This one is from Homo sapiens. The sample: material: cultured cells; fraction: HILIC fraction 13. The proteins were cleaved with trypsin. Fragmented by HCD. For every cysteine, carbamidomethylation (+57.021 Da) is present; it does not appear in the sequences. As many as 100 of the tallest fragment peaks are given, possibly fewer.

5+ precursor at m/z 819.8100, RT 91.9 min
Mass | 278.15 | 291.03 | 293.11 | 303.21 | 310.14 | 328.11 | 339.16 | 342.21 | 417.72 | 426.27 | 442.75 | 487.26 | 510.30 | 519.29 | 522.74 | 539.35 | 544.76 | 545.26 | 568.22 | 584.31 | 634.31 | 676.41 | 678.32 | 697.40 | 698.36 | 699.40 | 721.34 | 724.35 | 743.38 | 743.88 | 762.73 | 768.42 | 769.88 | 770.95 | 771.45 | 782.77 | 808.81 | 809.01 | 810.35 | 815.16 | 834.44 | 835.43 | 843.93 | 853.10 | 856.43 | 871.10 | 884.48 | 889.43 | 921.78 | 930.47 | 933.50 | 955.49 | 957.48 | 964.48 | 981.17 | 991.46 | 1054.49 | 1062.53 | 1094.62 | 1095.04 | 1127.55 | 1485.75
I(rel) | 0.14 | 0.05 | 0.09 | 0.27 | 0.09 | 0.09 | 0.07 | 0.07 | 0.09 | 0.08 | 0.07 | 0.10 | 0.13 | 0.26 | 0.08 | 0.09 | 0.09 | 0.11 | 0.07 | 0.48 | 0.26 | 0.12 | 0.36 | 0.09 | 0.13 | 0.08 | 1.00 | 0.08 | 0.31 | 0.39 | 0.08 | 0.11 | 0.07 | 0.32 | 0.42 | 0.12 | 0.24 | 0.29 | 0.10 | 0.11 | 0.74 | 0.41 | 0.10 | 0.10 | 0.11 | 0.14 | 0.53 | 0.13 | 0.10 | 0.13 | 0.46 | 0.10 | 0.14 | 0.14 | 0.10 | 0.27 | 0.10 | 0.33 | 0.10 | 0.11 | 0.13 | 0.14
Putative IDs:
- LALQLHPDRNPDDPQAQEKFQDLGAAYEVLSDSEKR at M+1, probability 0.85
Modified residues: none
Explained intensity: 41%
Bonds covered: 13 of 35
Neutral mass: 4094.014 Da (M+1 peak)
Marked peaks: y2+ = 303.21 | internal-PDD = 328.11 | y7++ = 417.72 | b4+ = 426.27 | y4+ = 519.29 | b5+ = 539.35 | y5+ = 634.31 | b6+ = 676.41 | y6+ = 721.34 | b13++ = 743.38 | b13++ isotope = 743.88 | y7+ = 834.44 | y8+ = 933.50 | b17++ = 955.49 | y17++ = 964.48 | y9+ = 1062.53 | b13+ = 1485.75